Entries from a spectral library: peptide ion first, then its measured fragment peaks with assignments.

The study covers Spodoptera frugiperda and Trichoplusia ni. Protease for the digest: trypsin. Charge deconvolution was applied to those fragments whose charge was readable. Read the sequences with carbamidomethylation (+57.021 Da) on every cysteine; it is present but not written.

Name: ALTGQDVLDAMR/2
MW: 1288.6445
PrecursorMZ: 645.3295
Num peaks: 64
110.072 6
120.081 8
129.066 4
129.103 5
136.076 44
138.091 5
147.113 5
156.102 7
157.134 61 a2
158.093 9 y1-NH3
159.077 9
171.077 6
175.119 49 y1
176.103 6
183.113 44
185.129 36 b2
186.087 6
189.087 6
199.071 6
201.123 100
211.108 18
213.160 5
215.139 5
217.082 23
229.118 17
230.113 9
235.120 6
244.092 4
249.160 7
251.102 7
277.152 6
279.097 5
286.176 6 b3
287.135 7 internal TGQ
294.145 6
301.114 5 internal GQD
306.160 4 y2
312.155 13
321.156 17
338.183 13
363.167 6
377.196 39 y3
380.145 13
392.182 4
402.161 7 internal TGQD
409.172 11
427.182 19
452.194 9
469.223 25
492.224 24 y4
551.263 5
568.291 58
605.308 31 y5
681.375 45
704.376 28 y6
819.403 36 y7
844.438 47
929.454 9 y8-H2O
930.434 6 y8-NH3
947.462 9 y8
959.466 23
1004.483 32 y9
1060.513 48
1105.531 29 y10
Confidence: 0.99